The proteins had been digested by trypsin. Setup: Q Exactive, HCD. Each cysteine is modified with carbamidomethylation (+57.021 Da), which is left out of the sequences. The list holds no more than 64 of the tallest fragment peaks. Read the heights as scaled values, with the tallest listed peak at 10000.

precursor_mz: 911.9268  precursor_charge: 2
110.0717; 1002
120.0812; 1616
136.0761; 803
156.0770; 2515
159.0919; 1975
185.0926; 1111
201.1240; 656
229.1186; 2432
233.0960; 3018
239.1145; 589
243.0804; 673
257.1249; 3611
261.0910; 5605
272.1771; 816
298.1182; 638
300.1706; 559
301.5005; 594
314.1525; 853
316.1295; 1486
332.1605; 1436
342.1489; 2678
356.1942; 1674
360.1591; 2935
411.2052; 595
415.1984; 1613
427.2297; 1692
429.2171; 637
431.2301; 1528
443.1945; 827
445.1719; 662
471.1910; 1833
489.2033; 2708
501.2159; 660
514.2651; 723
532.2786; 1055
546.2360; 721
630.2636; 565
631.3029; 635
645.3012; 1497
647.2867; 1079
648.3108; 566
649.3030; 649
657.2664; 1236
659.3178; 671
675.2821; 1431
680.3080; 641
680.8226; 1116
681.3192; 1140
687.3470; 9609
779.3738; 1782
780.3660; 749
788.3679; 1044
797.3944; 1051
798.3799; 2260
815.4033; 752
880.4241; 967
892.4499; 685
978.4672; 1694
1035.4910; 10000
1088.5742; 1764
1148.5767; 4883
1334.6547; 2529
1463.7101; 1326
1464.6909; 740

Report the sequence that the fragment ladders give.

Since the precursor at m/z 911.9268 has charge 2+, its neutral mass is 1821.839 Da.

For the y series, read from the C-terminus and start from water plus a proton (19.018):
y1 156.0770: +137.0592 = H
y2 257.1249: +101.0479 = T
y3 356.1942: +99.0693 = V
y4 427.2297: +71.0355 = A
y6 687.3470: +260.1173 = a gap that may be L/I + M(+15.99), or P + Y (this step gives no order)
y7 815.4033: +128.0563 = Q
y8 978.4672: +163.0639 = Y
y9 1035.4910: +57.0238 = G
y10 1148.5767: +113.0857 = L/I
y11 1334.6547: +186.0780 = W
y12 1463.7101: +129.0554 = E
MH+ minus the last y ion: 359.14 = an unresolved gap

b series, read from the N-terminus, starting from a proton (1.007):
b2 261.0910: +260.0837 = a gap that may be E + M (this step gives no order)
b3 360.1591: +99.0681 = V
b4 489.2033: +129.0442 = E
b5 675.2821: +186.0788 = W
b6 788.3679: +113.0858 = L/I

Together the steps give [260.0837 Da]VEWLGYQ[260.1173 Da]AVTH, with each open stretch written as its mass. Leu and Ile weigh the same, so both are written L.

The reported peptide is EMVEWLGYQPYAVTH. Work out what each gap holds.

- EM: calculated 260.083, observed 260.0837
- PY: calculated 260.116, observed 260.1173
The whole peptide comes to 1821.840 Da, against 1821.839 measured.

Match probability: 0.99
Fragment ions: 156.0770 -> y1, 257.1249 -> y2, 356.1942 -> y3, 427.2297 -> y4, 687.3470 -> y6, 815.4033 -> y7, 978.4672 -> y8, 1035.4910 -> y9, 1148.5767 -> y10, 1334.6547 -> y11, 1463.7101 -> y12, 261.0910 -> b2, 360.1591 -> b3, 489.2033 -> b4, 675.2821 -> b5, 788.3679 -> b6, 239.1145 -> y2-H2O, 797.3944 -> y7-H2O, 798.3799 -> y7-NH3, 659.3178 -> y11-NH3++, 243.0804 -> b2-H2O, 342.1489 -> b3-H2O, 471.1910 -> b4-H2O, 657.2664 -> b5-H2O, 233.0960 -> a2, 332.1605 -> a3, 647.2867 -> a5, 201.1240 -> internal VT, 229.1186 -> internal VE, 272.1771 -> internal WL-CO, 298.1182 -> internal EW-H2O, 300.1706 -> internal WL, 316.1295 -> internal EW, 411.2052 -> internal EWL-H2O, 415.1984 -> internal VEW, 429.2171 -> internal EWL, 431.2301 -> internal PYAV, 532.2786 -> internal PYAVT, 546.2360 -> internal MVEW, 110.0717 -> immonium H, 136.0761 -> immonium Y, 159.0919 -> immonium W